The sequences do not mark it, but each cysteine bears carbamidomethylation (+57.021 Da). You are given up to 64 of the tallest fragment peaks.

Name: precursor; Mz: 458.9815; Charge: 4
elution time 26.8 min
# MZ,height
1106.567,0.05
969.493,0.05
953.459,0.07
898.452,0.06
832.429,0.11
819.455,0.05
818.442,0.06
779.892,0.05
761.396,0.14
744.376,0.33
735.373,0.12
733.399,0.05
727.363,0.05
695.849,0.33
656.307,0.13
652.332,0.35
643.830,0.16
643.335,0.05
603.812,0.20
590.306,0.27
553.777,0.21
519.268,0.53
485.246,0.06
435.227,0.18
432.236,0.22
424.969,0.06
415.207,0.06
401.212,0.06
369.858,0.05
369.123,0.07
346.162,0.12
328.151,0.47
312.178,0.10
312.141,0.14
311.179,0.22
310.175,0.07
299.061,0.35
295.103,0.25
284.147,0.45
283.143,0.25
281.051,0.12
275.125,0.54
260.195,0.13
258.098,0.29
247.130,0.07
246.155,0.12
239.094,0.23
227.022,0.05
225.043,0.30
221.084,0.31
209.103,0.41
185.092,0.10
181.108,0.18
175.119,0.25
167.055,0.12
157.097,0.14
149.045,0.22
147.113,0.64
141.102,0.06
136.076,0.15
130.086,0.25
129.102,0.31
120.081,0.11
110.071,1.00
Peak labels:
- y1, 175.12
- y2, 246.16
- y3, 432.24
- y4, 519.27
- y5, 590.31
- y6, 727.36
- y8, 953.46
- y10^2, 603.81
- y11^2, 652.33
- y11^3, 435.23
- y12^2, 695.85
- y13^2, 744.38
- y14^2, 779.89
- b2, 275.13
- b3, 346.16
- b10^2, 553.78
- b11^3, 415.21
- y11-H2O^2, 643.34
- y11-NH3^2, 643.83
- y13-H2O^2, 735.37
- b3-H2O, 328.15
- a2, 247.13
- int(PS-CO), 157.10
- int(HA-CO), 181.11
- int(PS), 185.09
- int(HA), 209.10
- imm(H), 110.07
Interpretation: HHAPSPPRPEHASWAR, 0.99
Mods: none
Precursor error: -0.5 ppm
Bonds covered: 12 of 15
Residues whose order the peaks leave open: P7-R8, P9-E10

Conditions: The sample was obtained from Homo sapiens. The peptides result from digestion with trypsin. The fragments were produced by HCD.